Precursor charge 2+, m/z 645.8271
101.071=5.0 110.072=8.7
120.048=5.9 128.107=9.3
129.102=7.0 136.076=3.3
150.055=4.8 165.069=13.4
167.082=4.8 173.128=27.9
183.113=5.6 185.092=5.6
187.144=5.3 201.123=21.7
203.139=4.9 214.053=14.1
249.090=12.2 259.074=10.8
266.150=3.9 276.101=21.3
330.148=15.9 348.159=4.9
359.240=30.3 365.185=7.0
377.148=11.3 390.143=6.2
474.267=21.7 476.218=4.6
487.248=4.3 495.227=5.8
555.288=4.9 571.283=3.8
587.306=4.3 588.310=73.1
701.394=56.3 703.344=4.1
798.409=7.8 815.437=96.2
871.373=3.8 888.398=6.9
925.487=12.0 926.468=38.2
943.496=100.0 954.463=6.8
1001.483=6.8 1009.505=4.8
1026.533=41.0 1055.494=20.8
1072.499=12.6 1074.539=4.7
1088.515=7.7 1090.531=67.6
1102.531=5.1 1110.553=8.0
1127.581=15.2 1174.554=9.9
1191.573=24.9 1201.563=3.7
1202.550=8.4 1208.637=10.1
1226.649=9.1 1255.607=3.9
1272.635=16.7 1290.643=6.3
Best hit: VTM(+15.99)QNLNDRLA, 99%
PTMs: oxidation on M3
Theoretical neutral mass: 1289.6398 Da
Explained intensity: 75%
Annotated peaks: 943.496 y(8); 815.437 y(7); 588.310 y(5); 1090.531 y(9); 701.394 y(6); 1026.533 y(9)-CH4SO; 926.468 y(8)-NH3; 359.240 y(3); 173.128 a(2); 1191.573 y(10); 201.123 b(2); 474.267 y(4); 276.101 internal M(+15.99)Q; 330.148 b(3)-H2O; 1127.581 y(10)-CH4SO; 249.090 internal TM(+15.99); 925.487 y(8)-H2O; 377.148 internal TM(+15.99)Q; 1174.554 y(10)-NH3; 798.409 y(7)-NH3; 1088.515 b(9); 1290.643 prec; 390.143 internal M(+15.99)QN; 183.113 b(2)-H2O; 101.071 imm Q; 203.139 y(2); 348.159 b(3); 476.218 b(4); 703.344 b(6); 571.283 y(5)-NH3

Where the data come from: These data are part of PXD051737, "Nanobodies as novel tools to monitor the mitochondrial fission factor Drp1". Sample origin: Homo sapiens. Sample details: strain: HEK293; material: cell lysate pull-down (bound fraction); extract: nanotrap immunoprecipitation. Digestion protease: trypsin. Source instrument: Q Exactive HF. Fragments with a clear isotope pattern were recalculated as singly charged ions.